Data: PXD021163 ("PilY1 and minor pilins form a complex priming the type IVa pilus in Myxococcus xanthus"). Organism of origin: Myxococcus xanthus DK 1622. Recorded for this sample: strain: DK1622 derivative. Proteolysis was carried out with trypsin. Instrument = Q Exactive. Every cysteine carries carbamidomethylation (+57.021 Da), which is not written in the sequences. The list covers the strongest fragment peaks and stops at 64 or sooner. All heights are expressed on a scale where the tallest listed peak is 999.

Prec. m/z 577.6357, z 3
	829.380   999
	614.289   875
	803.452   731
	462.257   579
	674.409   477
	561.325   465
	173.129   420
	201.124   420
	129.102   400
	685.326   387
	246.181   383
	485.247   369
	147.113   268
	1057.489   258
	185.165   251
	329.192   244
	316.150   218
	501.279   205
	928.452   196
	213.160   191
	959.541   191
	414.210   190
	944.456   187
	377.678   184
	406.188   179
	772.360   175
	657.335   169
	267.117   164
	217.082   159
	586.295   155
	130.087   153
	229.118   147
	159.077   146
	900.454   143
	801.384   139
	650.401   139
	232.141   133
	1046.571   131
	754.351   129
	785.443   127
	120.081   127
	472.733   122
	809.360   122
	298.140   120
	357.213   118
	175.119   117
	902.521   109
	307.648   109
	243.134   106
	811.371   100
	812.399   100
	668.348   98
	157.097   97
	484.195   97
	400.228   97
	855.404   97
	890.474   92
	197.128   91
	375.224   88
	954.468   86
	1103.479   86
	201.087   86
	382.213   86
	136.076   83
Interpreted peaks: {"y1 +K": 147.113, "y2 +V": 246.181, "y3 +E": 375.224, "y4 +S": 462.257, "y5 +V": 561.325, "y6 +L": 674.409, "y7 +E": 803.452, "y8 +V": 902.521, "y9 +G": 959.541, "y10 +S": 1046.571, "b4": 414.210, "b5 +A": 485.247, "b6 +E": 614.289, "b6²⁺": 307.648, "b7 +A": 685.326, "b8 +S": 772.360, "b9 +G": 829.380, "b10 +V": 928.452, "b11 +E": 1057.489, "y1-H2O": 129.102, "y1-NH3": 130.087, "y3-H2O": 357.213, "y6-NH3²⁺": 329.192, "y7-H2O": 785.443, "b8-H2O": 754.351, "b8-H2O²⁺": 377.678, "b9-H2O": 811.371, "b9-H2O²⁺": 406.188, "a6": 586.295, "a7": 657.335, "a9": 801.384, "a10": 900.454, "int. GV": 157.097, "int. AS": 159.077, "int. LV-CO": 185.165, "int. EA": 201.087, "int. VE-CO": 201.124, "int. LV": 213.160, "int. SE": 217.082, "int. VE": 229.118, "int. EL": 243.134, "int. VSE-H2O": 298.140, "int. VSE": 316.150}
Best match: RAGEAEASGVELVSEVK (secure)
Molecular formula: C72H123N21O28
Precursor error: +0.4 ppm
Intensity explained: 80%
Residues the ladder does not order: R1-E4